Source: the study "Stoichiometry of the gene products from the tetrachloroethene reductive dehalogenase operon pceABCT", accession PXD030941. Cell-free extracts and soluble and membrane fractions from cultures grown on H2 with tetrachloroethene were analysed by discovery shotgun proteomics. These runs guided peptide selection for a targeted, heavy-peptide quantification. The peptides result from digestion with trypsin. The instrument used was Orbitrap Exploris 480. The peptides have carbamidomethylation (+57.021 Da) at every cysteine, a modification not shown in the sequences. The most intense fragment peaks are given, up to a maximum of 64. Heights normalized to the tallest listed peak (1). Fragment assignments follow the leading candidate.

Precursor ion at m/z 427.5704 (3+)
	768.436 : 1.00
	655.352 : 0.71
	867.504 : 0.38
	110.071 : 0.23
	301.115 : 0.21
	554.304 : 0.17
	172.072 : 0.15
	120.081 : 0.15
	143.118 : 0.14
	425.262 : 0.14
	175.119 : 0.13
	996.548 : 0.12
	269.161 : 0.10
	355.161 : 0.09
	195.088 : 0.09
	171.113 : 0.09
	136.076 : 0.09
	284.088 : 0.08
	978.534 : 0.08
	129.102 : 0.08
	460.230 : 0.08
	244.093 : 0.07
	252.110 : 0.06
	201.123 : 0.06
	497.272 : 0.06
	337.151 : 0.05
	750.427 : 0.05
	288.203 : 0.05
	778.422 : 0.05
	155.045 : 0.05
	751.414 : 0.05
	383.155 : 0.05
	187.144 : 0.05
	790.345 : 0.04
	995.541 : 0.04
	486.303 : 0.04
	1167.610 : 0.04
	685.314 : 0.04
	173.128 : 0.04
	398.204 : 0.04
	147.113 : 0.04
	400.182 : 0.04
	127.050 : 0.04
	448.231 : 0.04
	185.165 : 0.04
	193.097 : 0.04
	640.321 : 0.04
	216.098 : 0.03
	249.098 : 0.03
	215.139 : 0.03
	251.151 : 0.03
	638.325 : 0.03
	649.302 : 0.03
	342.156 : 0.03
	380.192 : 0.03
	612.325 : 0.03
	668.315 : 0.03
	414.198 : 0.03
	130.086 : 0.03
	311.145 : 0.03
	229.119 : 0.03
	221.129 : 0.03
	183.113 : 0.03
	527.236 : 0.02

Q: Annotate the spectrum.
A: 175.119 is y_1 +R, 288.203 is y_2 +I, 425.262 is y_3 +H, 554.304 is y_4 +E, 655.352 is y_5 +T, 768.436 is y_6 +L, 867.504 is y_7 +V, 996.548 is y_8 +E, 1167.610 is y_10 +GN, 171.113 is b_2 +IG, 414.198 is b_4 +NE, 638.325 is y_5-NH3, 750.427 is y_6-H2O, 751.414 is y_6-NH3, 978.534 is y_8-H2O, 143.118 is a_2, 172.072 is internal GN, 187.144 is internal LT-CO, 201.123 is internal EV-CO, 215.139 is internal LT, 216.098 is internal NE-CO, 229.119 is internal EV, 244.093 is internal NE, 251.151 is internal HI, 301.115 is internal GNE, 380.192 is internal EHI, 400.182 is internal GNEV, 110.071 is immonium H

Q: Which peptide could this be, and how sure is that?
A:
1. IGNEVLTEHIR - very high

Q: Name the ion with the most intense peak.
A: m/z 768.436 is identified as y_6, representing the last 6 residues (LTEHIR), charge 1+.

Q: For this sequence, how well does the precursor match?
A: The calculated m/z equals 427.5701; accordingly, the error equals +0.7 ppm.

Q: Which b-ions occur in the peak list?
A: b2 and b4.

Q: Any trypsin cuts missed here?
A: No.